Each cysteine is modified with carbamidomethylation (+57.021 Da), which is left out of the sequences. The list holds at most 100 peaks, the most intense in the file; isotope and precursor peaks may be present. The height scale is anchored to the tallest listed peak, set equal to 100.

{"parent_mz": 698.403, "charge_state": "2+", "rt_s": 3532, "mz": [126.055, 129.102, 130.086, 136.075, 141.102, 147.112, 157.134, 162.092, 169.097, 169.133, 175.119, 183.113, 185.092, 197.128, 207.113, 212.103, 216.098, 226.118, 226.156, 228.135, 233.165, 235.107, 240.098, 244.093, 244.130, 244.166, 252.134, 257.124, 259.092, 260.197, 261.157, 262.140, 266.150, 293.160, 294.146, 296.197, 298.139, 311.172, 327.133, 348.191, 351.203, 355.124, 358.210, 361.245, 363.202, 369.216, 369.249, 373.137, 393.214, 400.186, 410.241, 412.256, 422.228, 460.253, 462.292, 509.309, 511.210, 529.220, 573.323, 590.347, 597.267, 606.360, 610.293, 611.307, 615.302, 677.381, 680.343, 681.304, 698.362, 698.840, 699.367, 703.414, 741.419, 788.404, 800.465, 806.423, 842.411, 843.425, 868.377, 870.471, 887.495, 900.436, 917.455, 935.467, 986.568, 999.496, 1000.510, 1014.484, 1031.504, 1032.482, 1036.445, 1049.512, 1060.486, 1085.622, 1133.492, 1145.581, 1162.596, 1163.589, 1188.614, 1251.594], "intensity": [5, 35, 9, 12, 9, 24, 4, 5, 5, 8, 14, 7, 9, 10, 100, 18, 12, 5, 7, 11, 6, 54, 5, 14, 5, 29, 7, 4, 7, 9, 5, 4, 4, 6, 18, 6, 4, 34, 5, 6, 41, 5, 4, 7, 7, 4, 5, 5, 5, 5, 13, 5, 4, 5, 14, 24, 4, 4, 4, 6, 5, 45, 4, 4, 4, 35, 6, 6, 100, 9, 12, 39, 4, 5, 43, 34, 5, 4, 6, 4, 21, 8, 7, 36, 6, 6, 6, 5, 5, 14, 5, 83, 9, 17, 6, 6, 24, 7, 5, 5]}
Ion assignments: 147.11 is y1, 244.17 is y2, 412.26 is y4, 606.36 is y6, 703.41 is y7, 800.47 is y8, 986.57 is y10, 212.10 is b2, 311.17 is b3, 410.24 is b4, 509.31 is b5, 887.50 is b9, 129.10 is y1-H2O, 130.09 is y1-NH3, 226.16 is y2-H2O, 293.16 is b3-H2O, 294.15 is b3-NH3, 393.21 is b4-NH3, 870.47 is b9-NH3, 266.15 is PPA internal, 296.20 is PVV internal, 363.20 is PPPA internal, 460.25 is PPPPA internal
Proposed sequence: NPVVVSPPPPPAPK (confidence 0.99)
Formula: C66H106N16O17
Share of listed intensity explained: 30%
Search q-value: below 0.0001
Source protein: NAD(P) transhydrogenase, mitochondrial (g.39551, A0A1B6FCA9)
Measured neutral mass: 1394.791 Da
Further peaks fit a co-eluting peptide: SFINEESQTTLK/2 at m/z 698.85, with 235.11 is b2, 260.20 is y2, 348.19 is b3, 361.25 is y3, 462.29 is y4, 590.35 is y5, 677.38 is y6, 806.42 is y7, 935.47 is y8, 1049.51 is y9, 1162.60 is y10

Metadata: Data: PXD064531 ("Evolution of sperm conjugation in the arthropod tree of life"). Experimental condition: organism: Cuerna striata; material: spermatostyles (pooled from several males); extract: SDS-PAGE gel slice, in-gel tryptic digest; fraction: gel slice 2. Digestion of the proteins employed trypsin. Data acquired on Orbitrap Fusion Lumos.